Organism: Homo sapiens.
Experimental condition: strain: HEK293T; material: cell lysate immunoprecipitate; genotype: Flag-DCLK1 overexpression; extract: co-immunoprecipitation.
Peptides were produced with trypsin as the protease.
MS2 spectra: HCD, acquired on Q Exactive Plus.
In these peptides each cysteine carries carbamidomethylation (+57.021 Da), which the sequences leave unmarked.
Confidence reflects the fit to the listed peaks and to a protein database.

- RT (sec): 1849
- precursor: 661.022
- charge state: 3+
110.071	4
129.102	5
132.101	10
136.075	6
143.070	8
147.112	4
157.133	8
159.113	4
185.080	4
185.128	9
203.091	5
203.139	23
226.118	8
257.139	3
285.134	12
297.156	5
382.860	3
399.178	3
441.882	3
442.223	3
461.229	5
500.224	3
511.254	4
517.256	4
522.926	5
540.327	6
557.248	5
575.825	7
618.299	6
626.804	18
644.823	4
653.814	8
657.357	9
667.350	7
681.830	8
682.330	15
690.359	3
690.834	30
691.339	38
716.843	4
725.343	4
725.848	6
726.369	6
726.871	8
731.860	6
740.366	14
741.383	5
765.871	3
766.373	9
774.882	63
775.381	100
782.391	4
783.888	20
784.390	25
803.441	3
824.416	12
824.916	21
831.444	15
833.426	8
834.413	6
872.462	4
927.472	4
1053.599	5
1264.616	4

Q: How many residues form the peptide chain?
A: Residue count: 20.

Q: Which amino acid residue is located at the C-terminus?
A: Leucine or isoleucine, i.e. L/I.

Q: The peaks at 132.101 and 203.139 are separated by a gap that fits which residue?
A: They sit 71.038 apart, and that matches alanine (A) (residue mass 71.037).

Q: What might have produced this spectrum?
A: HFNTGPKPNSTAAGVSVIAL
Confidence in the match: 0.99

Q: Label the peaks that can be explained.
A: imm(H) 110.071, y1 132.101, b2^2 143.070, y2-18 185.128, y2 203.139, a2 257.139, b2 285.134, b3 399.178, b4 500.224, b5 557.248, b12-17^2 618.299, b12^2 626.804, b13-17^2 653.814, b14-18^2 681.830, b14-17^2 682.330, b14^2 690.834, b14^2 M+1 691.339, b15-17^2 731.860, b15^2 740.366, b16-18^2 774.882, b16-17^2 775.381, b7 782.391, b16^2 783.888, b16^2 M+1 784.390, b17-18^2 824.416, b17-17^2 824.916, b17^2 833.426